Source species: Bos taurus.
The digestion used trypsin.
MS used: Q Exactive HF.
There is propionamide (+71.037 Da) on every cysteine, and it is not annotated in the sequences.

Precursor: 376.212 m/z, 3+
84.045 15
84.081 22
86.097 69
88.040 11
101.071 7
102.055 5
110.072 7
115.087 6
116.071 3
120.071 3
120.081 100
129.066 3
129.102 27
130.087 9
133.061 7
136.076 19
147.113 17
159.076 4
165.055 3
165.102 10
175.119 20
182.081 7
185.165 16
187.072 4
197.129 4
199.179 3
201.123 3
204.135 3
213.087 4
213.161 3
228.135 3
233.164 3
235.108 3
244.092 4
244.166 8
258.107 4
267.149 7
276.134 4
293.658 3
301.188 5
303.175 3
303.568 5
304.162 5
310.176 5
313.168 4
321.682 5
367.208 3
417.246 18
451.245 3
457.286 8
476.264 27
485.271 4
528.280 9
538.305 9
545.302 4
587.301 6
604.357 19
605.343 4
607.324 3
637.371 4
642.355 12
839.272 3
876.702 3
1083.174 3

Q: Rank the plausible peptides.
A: DQKLPQLER [confident, 99%]

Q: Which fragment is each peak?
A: immonium E-18 (84.045) | immonium K-17 (84.081) | immonium L/I (86.097) | a1 (88.040) | immonium Q (101.071) | immonium E (102.055) | y1 (175.119) | b2 (244.092) | y2 (304.162) | y5-17(2+) (313.168) | y5(2+) (321.682) | y3 (417.246) | b4 (485.271) | y4-17 (528.280) | y4 (545.302) | y5 (642.355)